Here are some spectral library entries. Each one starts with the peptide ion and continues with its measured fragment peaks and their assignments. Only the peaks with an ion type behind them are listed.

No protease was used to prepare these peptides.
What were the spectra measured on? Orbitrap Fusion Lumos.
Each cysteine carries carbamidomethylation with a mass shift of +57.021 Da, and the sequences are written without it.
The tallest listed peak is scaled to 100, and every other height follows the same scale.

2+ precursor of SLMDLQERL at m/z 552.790
102.055, 1 "imm(E)";
104.053, 4 "imm(M)";
132.102, 2 "y1+";
173.128, 46 "a2+";
201.123, 18 "b2+";
247.074, 4 "internal MD";
288.202, 2 "y2+";
360.157, 2 "internal LMD";
417.245, 6 "y3+";
447.190, 3 "b4+";
528.278, 1 "y4-NH3+";
545.303, 16 "y4+";
658.387, 25 "y5+";
755.403, 1 "y6-H2O+";
756.393, 1 "y6-NH3+";
773.414, 53 "y6+";
886.442, 1 "y7-H2O+";
904.454, 100 "y7+";
1017.541, 1 "y8+"
Estimated confidence: very strong, 99%

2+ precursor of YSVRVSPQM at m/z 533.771
104.053, 3 "imm(M)";
136.075, 27 "imm(Y)";
150.058, 14 "y1+";
223.107, 8 "a2+";
226.118, 11 "internal PQ";
251.102, 6 "b2+";
260.105, 2 "y2-H2O+";
261.089, 3 "y2-NH3+";
358.142, 18 "y3-NH3+";
375.168, 12 "y3+";
506.270, 9 "b4+";
577.344, 5 "a5+";
605.338, 8 "b5+";
664.376, 19 "a6+";
674.360, 25 "b6-H2O+";
692.371, 100 "b6+";
700.340, 3 "y6-NH3+";
717.369, 4 "y6+";
761.428, 4 "a7+";
771.411, 6 "b7-H2O+";
789.424, 16 "b7+";
799.409, 7 "y7-NH3+";
816.438, 9 "y7+";
886.443, 16 "y8-NH3+";
889.487, 18 "a8+";
903.469, 17 "y8+";
917.481, 58 "b8+"
Estimated confidence: very strong, 99%

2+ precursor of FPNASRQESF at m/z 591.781
120.080, 15 "imm(F)";
166.086, 6 "y1+";
212.103, 5 "internal PN";
217.133, 6 "a2+";
245.128, 5 "b2+";
253.117, 7 "y2+";
359.170, 2 "b3+";
465.724, 3 "b8++";
509.239, 5 "b9++";
666.317, 2 "y5+";
673.342, 2 "b6+";
753.351, 15 "y6+";
824.387, 23 "y7+";
913.416, 4 "b8-NH3+";
921.403, 4 "y8-NH3+";
930.439, 5 "b8+";
938.430, 61 "y8+";
1000.446, 5 "b9-NH3+";
1017.473, 3 "b9+";
1018.461, 13 "y9-NH3+";
1035.481, 100 "y9+"
Estimated confidence: very strong, 99%

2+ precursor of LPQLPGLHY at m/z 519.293
101.071, 3 "imm(Q)";
110.071, 10 "imm(H)";
136.075, 2 "imm(Y)";
143.117, 2 "internal GL-CO";
171.112, 1 "internal GL";
183.148, 6 "a2+";
211.144, 4 "b2+";
214.154, 2 "internal QL-CO";
226.118, 18 "internal PQ";
242.149, 1 "internal QL";
268.165, 1 "internal LPG";
293.652, 3 "y5++";
319.139, 14 "y2+";
321.190, 1 "b3-H2O+";
339.201, 16 "b3+";
405.222, 7 "internal PGLH";
424.290, 4 "a4+";
428.752, 1 "b8++";
452.286, 3 "b4+";
489.243, 3 "y4+";
493.274, 1 "internal PQLPG";
578.364, 2 "a6+";
586.296, 52 "y5+";
606.359, 9 "b6+";
691.449, 2 "a7+";
699.379, 24 "y6+";
719.441, 5 "b7+";
810.407, 12 "y7-NH3+";
827.437, 13 "y7+";
907.464, 10 "y8-NH3+";
924.490, 100 "y8+";
1037.570, 9 "p+"
Estimated confidence: very strong, 99%